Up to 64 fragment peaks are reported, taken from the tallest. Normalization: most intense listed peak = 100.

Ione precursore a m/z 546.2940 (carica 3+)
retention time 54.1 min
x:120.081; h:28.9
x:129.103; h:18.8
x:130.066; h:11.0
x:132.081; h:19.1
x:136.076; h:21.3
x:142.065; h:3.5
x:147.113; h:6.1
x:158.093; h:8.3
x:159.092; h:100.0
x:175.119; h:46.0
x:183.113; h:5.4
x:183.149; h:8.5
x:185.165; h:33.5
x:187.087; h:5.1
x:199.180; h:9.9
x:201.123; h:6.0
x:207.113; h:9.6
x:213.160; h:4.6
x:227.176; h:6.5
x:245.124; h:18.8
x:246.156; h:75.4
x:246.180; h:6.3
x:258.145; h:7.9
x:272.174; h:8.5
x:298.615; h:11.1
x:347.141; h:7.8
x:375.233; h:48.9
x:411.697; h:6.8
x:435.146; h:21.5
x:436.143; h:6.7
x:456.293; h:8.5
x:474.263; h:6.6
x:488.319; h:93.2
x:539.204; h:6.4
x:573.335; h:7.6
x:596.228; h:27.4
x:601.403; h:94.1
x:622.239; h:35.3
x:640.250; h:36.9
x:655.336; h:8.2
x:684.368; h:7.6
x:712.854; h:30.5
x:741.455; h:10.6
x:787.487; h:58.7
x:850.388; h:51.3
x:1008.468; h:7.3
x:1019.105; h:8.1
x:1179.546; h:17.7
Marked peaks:
175.12: y1+ +R
375.23: y3+ +LS
488.32: y4+ +L
601.40: y5+ +L
787.49: y6+ +W
539.20: b4+
640.25: b5+ +T
850.39: b7+ +PL
158.09: y1-NH3+
245.12: y2-NH3+
622.24: b5-H2O+
183.11: internal LS-H2O
199.18: internal LL-CO
201.12: internal LS
227.18: internal LL
159.09: imm(W)
Candidate sequences:
- [+57.0215]-C[+57.0215]PHSTPLWLLLSR [weak]
- C[+57.0215]PH[+57.0215]STPLWLLLSR [very weak]
The fragments leave the site open.
Observed mass: 1635.860 Da

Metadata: The sample analysed here came from Homo sapiens. The study asks how SIRT6 and the anaphase-promoting complex (APC/C) regulate each other during mitosis. HEK293T cells stably expressing FLAG-tagged SIRT6 or an empty vector were arrested in mitosis with paclitaxel, and anti-FLAG immunoprecipitates were analysed by affinity purification mass spectrometry to find SIRT6 interaction partners. Digest: trypsin. Instrument = Q Exactive HF; fragmentation = HCD.